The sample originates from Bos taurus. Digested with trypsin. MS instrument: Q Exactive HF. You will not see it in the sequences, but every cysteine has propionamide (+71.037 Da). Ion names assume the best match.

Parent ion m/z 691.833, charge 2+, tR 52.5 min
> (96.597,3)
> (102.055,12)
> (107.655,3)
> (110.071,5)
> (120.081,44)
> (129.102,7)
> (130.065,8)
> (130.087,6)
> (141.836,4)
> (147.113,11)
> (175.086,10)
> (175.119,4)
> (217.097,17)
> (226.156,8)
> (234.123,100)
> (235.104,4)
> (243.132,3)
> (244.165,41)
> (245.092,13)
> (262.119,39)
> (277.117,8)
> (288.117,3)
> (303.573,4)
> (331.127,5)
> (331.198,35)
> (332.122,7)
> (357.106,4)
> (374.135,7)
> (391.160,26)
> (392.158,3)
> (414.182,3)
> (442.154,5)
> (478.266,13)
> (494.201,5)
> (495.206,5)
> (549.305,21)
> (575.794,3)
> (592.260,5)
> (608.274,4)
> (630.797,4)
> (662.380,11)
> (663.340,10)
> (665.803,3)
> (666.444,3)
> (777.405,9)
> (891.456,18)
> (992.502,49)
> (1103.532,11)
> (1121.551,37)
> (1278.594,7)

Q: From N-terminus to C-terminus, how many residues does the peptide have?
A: 12 residues in total.

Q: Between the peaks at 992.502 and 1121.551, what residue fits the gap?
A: A difference of 129.049 is observed; it matches glutamate (E), residue mass 129.043.

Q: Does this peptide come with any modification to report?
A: No, none to report.

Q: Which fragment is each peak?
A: y1 +K 147.113 | y2 +P 244.165 | y3 +S 331.198 | y4 +F 478.266 | y5 +A 549.305 | y6 +L 662.380 | y7 +D 777.405 | y8 +N 891.456 | y9 +T 992.502 | y10 +E 1121.551 | b2 +NF 262.119 | b3 +E 391.160 | y1-18 129.102 | y1-17 130.087 | y2-18 226.156 | y10-18 1103.532 | b2-17 245.092 | b3-17 374.135 | a2 234.123 | internal-FE 277.117 | internal-TND 331.127 | imm E 102.055 | imm F 120.081

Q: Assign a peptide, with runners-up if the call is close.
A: NFETNDLAFSPK
Conf.: almost certain

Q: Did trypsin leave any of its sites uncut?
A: None.

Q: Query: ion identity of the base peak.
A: m/z 234.123: a2, the first 2 residues (NF), charge 1+, minus CO.